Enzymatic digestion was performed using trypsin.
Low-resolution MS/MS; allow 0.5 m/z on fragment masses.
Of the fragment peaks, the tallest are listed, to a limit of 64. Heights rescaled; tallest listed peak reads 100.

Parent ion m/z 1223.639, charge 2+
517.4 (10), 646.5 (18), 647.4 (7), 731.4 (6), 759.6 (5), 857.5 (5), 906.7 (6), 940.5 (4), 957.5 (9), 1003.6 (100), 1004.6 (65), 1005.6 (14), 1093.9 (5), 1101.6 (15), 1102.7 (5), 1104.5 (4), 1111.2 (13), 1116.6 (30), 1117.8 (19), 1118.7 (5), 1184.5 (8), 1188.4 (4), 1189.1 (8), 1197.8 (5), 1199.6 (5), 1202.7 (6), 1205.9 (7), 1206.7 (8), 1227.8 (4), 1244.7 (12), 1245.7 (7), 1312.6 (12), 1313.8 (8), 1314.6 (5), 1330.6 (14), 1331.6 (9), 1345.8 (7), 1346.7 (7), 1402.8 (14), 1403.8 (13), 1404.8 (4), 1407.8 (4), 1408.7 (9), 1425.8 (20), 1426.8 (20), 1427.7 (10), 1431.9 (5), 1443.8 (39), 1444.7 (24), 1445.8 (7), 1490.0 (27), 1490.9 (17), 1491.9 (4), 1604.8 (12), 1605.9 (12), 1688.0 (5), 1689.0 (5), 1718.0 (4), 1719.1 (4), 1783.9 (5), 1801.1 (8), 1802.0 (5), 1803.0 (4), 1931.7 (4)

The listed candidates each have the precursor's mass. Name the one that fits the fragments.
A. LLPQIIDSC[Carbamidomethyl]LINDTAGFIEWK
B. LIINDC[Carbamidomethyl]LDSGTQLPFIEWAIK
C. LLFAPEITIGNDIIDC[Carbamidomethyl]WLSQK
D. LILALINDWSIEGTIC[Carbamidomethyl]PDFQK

Candidate B, LIINDC[Carbamidomethyl]LDSGTQLPFIEWAIK.

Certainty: 99%
Fragment ions: 517.4 is y4+ | 646.5 is y5+ | 647.4 is y5+ iso1 | 759.6 is y6+ | 906.7 is y7+ | 940.5 is b8-NH3+ | 957.5 is b8+ | 1003.6 is y8+ | 1004.6 is y8+ iso1 | 1101.6 is b10+ | 1102.7 is b10+ iso1 | 1116.6 is y9+ | 1117.8 is y9+ iso1 | 1184.5 is b11-H2O+ | 1202.7 is b11+ | 1227.8 is y10-NH3+ | 1244.7 is y10+ | 1245.7 is y10+ iso1 | 1312.6 is b12-H2O+ | 1330.6 is b12+ | 1331.6 is b12+ iso1 | 1345.8 is y11+ | 1346.7 is y11+ iso1 | 1402.8 is y12+ | 1403.8 is y12+ iso1 | 1425.8 is b13-H2O+ | 1426.8 is b13-NH3+ | 1427.7 is b13-NH3+ iso1 | 1443.8 is b13+ | 1444.7 is b13+ iso1 | 1490.0 is y13+ | 1490.9 is y13+ iso1 | 1604.8 is y14+ | 1605.9 is y14+ iso1 | 1688.0 is b15+ | 1689.0 is b15+ iso1 | 1718.0 is y15+ | 1719.1 is y15+ iso1 | 1783.9 is b16-NH3+ | 1801.1 is b16+ | 1802.0 is b16+ iso1